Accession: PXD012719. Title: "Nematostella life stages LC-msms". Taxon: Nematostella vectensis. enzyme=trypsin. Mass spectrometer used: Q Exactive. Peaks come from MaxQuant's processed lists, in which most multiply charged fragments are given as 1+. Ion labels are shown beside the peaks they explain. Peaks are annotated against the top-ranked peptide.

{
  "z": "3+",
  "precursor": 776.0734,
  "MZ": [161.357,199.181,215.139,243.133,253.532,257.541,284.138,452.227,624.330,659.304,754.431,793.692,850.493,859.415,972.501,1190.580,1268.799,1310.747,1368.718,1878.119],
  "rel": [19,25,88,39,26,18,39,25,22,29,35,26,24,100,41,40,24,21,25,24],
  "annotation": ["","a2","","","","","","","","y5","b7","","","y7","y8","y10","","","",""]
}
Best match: IIEELGVPWVSMLSLDSFYK [90%]
Calculated monoisotopic mass: 2325.1967 Da; Cleavages seen: 5 of 19; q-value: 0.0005; Species: Nematostella vectensis; Precursor neutral mass: 2325.198 Da